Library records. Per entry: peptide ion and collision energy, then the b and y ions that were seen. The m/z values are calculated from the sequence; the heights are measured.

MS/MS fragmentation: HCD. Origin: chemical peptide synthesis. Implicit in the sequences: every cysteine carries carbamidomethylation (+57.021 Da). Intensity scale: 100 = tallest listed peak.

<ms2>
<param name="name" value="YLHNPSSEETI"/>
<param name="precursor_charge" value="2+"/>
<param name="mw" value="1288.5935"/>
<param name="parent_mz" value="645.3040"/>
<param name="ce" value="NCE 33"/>
<Mz>233.150 528.257 414.214 132.102 1057.458 928.416 799.373 712.341 1158.506 579.757 464.712 277.155 625.309</Mz>
<intensity>100 98 72 66 66 59 19 17 13 7 6 5 5</intensity>
<assignment>"y2" "b4" "b3" "y1" "b9" "b8" "b7" "b6" "b10" "b10²⁺" "b8²⁺" "b2" "b5"</assignment>
</ms2>

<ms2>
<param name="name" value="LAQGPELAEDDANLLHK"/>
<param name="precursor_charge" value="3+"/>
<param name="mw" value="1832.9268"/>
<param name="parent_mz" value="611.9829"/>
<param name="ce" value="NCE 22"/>
<Mz>761.381 825.410 185.128 732.870 860.929 313.187 563.280 370.208 619.822 527.762 284.172 147.113 463.241 596.304 709.388 925.474 1054.516 1125.553 397.256 624.383 684.344 695.420 780.425 810.447 844.418 348.214 405.727 510.340</Mz>
<intensity>100 59 36 35 25 20 15 8 6 5 4 3 3 3 3 3 3 3 2 2 2 2 2 2 2 1 1 1</intensity>
<assignment>"y14²⁺" "y15²⁺" "b2" "y13²⁺" "y16²⁺" "b3" "y10²⁺" "b4" "y11²⁺" "y9²⁺" "y2" "y1" "y8²⁺" "b6" "b7" "y8" "y9" "y10" "y3" "y5" "y12²⁺" "y6" "b8" "y7" "b16²⁺" "y6²⁺" "y7²⁺" "y4"</assignment>
</ms2>

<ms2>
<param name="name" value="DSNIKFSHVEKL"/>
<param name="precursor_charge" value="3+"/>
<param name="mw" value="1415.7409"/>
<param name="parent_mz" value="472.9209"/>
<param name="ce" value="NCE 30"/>
<Mz>494.285 550.827 607.848 203.066 260.197 488.308 317.109 465.227 643.330 132.102 859.467 313.187 389.239 579.283 712.399 792.389 987.562 430.237 625.367 514.762 651.364 929.448 356.703 705.357 1028.516 1157.559</Mz>
<intensity>100 73 61 55 55 55 48 45 42 39 39 30 30 27 24 21 21 18 18 12 12 12 9 9 6 6</intensity>
<assignment>"y8²⁺" "y9²⁺" "y10²⁺" "b2" "y2" "y4" "b3" "b8²⁺" "b11²⁺" "y1" "y7" "y5²⁺" "y3" "b10²⁺" "y6" "b7" "y8" "y7²⁺" "y5" "b9²⁺" "y11²⁺" "b8" "y6²⁺" "b6" "b9" "b10"</assignment>
</ms2>

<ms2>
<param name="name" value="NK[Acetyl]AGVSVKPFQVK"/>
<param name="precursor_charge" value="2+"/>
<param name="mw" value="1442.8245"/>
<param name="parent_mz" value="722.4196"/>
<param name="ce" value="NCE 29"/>
<Mz>285.156 1159.683 1088.646 618.361 932.556 356.193 746.456 665.398 413.214 512.283 580.345 147.113 246.181 544.827 845.524 1031.625</Mz>
<intensity>100 79 69 47 47 32 20 17 14 13 13 7 6 6 6 6</intensity>
<assignment>"b2" "y11" "y10" "y5" "y8" "b3" "y6" "y12²⁺" "b4" "b5" "y11²⁺" "y1" "y2" "y10²⁺" "y7" "y9"</assignment>
</ms2>

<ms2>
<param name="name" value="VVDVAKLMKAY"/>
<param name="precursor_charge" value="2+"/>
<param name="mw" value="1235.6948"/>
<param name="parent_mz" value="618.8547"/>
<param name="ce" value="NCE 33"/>
<Mz>314.171 1038.565 182.081 199.144 824.470 519.786 569.320 253.118 753.433 381.213 528.318 725.456 856.496 923.538 512.254 413.239 625.338 462.273 484.277 1137.634 377.220 612.372</Mz>
<intensity>100 94 72 55 49 37 37 36 33 27 24 23 20 20 16 15 14 10 10 7 5 4</intensity>
<assignment>"b3" "y9" "y1" "b2" "y7" "y9²⁺" "y10²⁺" "y2" "y6" "y3" "b10²⁺" "b7" "b8" "y8" "y4" "b4" "y5" "y8²⁺" "b5" "y10" "y6²⁺" "b6"</assignment>
</ms2>

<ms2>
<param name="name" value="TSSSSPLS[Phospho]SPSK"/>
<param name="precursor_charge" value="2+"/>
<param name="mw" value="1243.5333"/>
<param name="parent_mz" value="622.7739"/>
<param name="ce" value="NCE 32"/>
<Mz>189.087 795.365 398.186 1056.461 418.230 882.397 331.198 147.113 969.429 441.702 585.228 276.119 234.145</Mz>
<intensity>100 85 52 40 37 32 31 26 23 21 14 11 9</intensity>
<assignment>"b2" "y7" "y7²⁺" "y10" "y4" "y8" "y3" "y1" "y9" "y8²⁺" "y5" "b3" "y2"</assignment>
</ms2>

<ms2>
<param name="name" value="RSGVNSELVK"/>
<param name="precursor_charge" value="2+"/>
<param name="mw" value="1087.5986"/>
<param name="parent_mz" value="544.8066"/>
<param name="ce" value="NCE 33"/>
<Mz>730.348 843.432 147.113 942.500 246.181 601.305 514.273 359.265 301.156 365.678 400.230 422.220 932.505 689.383</Mz>
<intensity>100 64 38 25 22 13 11 6 5 5 3 3 2 1</intensity>
<assignment>"b7" "b8" "y1" "b9" "y2" "b6" "b5" "y3" "b6²⁺" "b7²⁺" "b4" "b8²⁺" "y9" "y6"</assignment>
</ms2>

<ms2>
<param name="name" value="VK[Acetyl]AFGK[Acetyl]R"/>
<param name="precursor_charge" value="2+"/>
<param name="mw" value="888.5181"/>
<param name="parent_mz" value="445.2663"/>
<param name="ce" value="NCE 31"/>
<Mz>620.352 549.314 270.181 790.457 395.732 402.246 175.119 341.218</Mz>
<intensity>100 30 19 16 9 9 6 5</intensity>
<assignment>"y5" "y4" "b2" "y6" "y6²⁺" "y3" "y1" "b3"</assignment>
</ms2>

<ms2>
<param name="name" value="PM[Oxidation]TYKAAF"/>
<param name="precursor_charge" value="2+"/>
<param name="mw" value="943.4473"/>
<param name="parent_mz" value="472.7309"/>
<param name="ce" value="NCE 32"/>
<Mz>166.086 245.095 237.123 354.673 390.191 436.255 700.366 847.402 599.319 346.143 509.206 637.301 708.339 779.376 319.154</Mz>
<intensity>100 64 49 36 33 31 31 23 22 20 20 14 13 8 4</intensity>
<assignment>"y1" "b2" "y2" "b6²⁺" "b7²⁺" "y4" "y6" "y7" "y5" "b3" "b4" "b5" "b6" "b7" "b5²⁺"</assignment>
</ms2>

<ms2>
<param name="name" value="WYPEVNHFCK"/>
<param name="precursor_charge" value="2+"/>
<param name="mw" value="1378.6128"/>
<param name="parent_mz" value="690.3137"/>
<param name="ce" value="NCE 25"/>
<Mz>515.742 1030.477 350.150 597.274 804.382 705.314 307.143 454.212 591.271 933.425 1193.541</Mz>
<intensity>100 62 16 9 4 3 2 2 2 2 1</intensity>
<assignment>"y8²⁺" "y8" "b2" "y9²⁺" "y6" "y5" "y2" "y3" "y4" "y7" "y9"</assignment>
</ms2>

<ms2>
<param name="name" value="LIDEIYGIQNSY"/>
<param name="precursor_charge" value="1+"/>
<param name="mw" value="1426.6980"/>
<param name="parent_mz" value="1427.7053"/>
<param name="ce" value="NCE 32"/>
<Mz>471.245 342.202 804.414 227.175 584.329 511.215 269.113 383.156 182.081 844.384 917.498 747.392 624.299</Mz>
<intensity>100 33 28 20 17 8 7 5 4 4 4 3 1</intensity>
<assignment>"b4" "b3" "b7" "b2" "b5" "y4" "y2" "y3" "y1" "y7" "b8" "b6" "y5"</assignment>
</ms2>

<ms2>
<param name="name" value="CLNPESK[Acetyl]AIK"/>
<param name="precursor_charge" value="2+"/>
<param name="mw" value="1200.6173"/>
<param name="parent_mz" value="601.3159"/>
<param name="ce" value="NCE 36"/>
<Mz>814.467 274.122 928.510 588.372 388.165 147.113 407.737 331.234 260.197 501.340 717.414</Mz>
<intensity>100 47 35 29 24 21 18 13 10 10 10</intensity>
<assignment>"y7" "b2" "y8" "y5" "b3" "y1" "y7²⁺" "y3" "y2" "y4" "y6"</assignment>
</ms2>

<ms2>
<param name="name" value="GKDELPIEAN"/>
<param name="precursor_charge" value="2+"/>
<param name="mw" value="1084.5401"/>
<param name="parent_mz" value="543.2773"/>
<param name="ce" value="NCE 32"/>
<Mz>543.277 133.061 204.098 882.457 753.414 953.494 301.151 320.669 477.251 640.330 430.193 186.124 333.140 441.732</Mz>
<intensity>100 61 24 23 22 18 10 10 9 9 8 7 7 4</intensity>
<assignment>"y5" "y1" "y2" "b8" "b7" "b9" "b3" "b6²⁺" "b9²⁺" "b6" "b4" "b2" "y3" "b8²⁺"</assignment>
</ms2>